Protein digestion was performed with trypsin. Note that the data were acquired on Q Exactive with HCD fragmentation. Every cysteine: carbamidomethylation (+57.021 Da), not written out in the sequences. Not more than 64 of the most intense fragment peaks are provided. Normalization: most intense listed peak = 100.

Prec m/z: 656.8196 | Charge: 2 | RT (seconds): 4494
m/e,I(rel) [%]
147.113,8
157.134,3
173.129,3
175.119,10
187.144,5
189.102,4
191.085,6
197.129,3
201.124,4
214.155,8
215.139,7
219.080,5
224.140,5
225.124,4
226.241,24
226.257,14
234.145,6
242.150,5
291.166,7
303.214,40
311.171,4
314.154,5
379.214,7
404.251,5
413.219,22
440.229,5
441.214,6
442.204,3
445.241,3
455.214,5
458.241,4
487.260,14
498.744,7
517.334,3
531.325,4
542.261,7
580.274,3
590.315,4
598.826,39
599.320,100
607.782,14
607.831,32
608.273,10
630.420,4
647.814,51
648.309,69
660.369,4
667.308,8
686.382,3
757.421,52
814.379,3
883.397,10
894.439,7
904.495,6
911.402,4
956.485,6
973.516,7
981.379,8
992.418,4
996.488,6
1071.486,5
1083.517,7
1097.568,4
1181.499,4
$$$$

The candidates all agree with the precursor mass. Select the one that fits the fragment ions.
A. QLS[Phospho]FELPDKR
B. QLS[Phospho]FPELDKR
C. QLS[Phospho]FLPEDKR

B

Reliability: 0.99
Fragment assignments: 175.119: y1 | 214.155: a2 | 224.140: b2-H2O | 225.124: b2-NH3 | 242.150: b2 | 303.214: y2 | 311.171: b3-H3PO4 | 379.214: y6 2+ | 455.214: int(PELD) | 458.241: b4-H3PO4 | 487.260: y8-H3PO4 2+ | 531.325: y4 | 607.831: p-H3PO4 2+ | 647.814: p-H2O 2+ | 648.309: p-NH3 2+ | 660.369: y5 | 757.421: y6 | 904.495: y7 | 973.516: y8-H3PO4 | 992.418: b8-H2O | 1071.486: y8